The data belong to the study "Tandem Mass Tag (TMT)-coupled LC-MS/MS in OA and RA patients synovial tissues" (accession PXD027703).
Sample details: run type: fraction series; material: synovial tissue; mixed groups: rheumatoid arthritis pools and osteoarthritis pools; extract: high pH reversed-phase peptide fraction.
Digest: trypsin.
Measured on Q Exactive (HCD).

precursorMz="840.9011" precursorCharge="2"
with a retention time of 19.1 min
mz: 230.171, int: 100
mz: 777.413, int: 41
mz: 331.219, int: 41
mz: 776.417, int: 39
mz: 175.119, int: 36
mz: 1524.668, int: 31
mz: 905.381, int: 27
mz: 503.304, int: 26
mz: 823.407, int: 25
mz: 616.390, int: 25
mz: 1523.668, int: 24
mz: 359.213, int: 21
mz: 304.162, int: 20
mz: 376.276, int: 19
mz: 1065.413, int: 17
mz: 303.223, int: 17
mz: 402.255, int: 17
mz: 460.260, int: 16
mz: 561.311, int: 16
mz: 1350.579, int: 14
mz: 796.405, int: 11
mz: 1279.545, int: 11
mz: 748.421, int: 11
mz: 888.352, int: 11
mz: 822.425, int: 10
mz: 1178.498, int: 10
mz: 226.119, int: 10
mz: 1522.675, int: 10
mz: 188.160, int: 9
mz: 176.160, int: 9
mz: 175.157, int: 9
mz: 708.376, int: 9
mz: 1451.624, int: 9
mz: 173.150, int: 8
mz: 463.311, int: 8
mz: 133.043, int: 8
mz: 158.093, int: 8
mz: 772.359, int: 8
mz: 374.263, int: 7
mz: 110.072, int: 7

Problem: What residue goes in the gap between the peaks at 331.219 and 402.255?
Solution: Spacing 71.036 -> alanine (A), residue mass 71.037.

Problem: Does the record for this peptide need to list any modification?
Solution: Yep: a TMT 6/10/11-plex tag on the N-terminus, carbamidomethylation on C5 and carbamidomethylation on C9.

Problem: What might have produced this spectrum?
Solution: [+229.1629]-TATLC[+57.0215]PQSC[+57.0215]EER
Est. probability: 0.99
Other candidates: none found

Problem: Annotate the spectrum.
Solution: imm. C(cam) 133.043, y1-NH3+ 158.093, y1+ 175.119, internal PQ 226.119, whole tag 230.171, a1+ 303.223, y2+ 304.162, b1+ 331.219, a2+ 374.263, b2+ 402.255, b3+ 503.304, b4+ 616.390, a5+ 748.421, b5+ 776.417, y7-NH3+ 888.352, y7+ 905.381, y8+ 1065.413, y9+ 1178.498, y10+ 1279.545, y11+ 1350.579